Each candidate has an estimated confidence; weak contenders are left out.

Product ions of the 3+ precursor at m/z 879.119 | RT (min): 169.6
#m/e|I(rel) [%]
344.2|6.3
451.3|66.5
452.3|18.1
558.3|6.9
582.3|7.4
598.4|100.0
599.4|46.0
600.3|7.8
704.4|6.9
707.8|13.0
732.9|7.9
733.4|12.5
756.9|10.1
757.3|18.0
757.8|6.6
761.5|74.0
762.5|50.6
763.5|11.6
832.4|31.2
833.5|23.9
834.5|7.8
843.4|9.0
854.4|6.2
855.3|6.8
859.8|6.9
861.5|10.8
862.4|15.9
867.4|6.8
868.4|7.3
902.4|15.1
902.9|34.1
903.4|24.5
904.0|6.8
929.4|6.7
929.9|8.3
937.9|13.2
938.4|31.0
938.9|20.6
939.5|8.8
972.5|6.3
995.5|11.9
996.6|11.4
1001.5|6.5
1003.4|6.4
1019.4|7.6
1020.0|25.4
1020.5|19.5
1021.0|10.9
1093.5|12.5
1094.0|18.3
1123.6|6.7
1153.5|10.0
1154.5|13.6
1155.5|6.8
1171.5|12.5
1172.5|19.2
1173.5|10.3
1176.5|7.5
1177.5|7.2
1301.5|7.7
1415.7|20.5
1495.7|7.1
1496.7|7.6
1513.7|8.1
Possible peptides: {"TVDLQDAEEAVELVQYAYFK(tmtpro)": "90%"}
PTMs: a TMTpro tag on K20
Calculated mass: 2634.3390 Da
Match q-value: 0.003
Source protein: DNA replication licensing factor MCM3 (MCM3, P25205)
Interpreted peaks: 451.3 (y1) | 452.3 (y1 M+1) | 598.4 (y2) | 599.4 (y2 M+1) | 707.8 (b13²⁺) | 733.4 (y9²⁺) | 757.3 (b14²⁺) | 761.5 (y3) | 832.4 (y4) | 854.4 (b8-H2O) | 855.3 (b8-NH3) | 902.9 (b16²⁺) | 938.4 (b17²⁺) | 995.5 (y5) | 1001.5 (b9) | 1020.0 (b18²⁺) | 1093.5 (b19²⁺) | 1123.6 (y6) | 1153.5 (b11-H2O) | 1154.5 (b11-NH3) | 1155.5 (b11-NH3 M+1) | 1171.5 (b11) | 1495.7 (b14-NH3) | 1496.7 (b14-NH3 M+1)

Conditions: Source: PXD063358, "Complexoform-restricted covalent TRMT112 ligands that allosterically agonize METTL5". Origin (species): Homo sapiens. Recorded for this sample: strain: Ramos; material: cells; extract: streptavidin enrichment of probe-labelled proteins (protein-directed ABPP); method: TMT multiplex, MS3, Orbitrap; multiplexed conditions: DMSO or competitors FWG-1A, FWG-1B, FWG-2A, FWG-2B (50 µM, 3 h) followed by alkyne probes FWG-3A, FWG-3B, FWG-4A, FWG-4B (10 µM, 1 h); fraction: 06. Digestion was done with trypsin. For these spectra the fragmentation method was CID. Fragment tolerance: 0.5 m/z.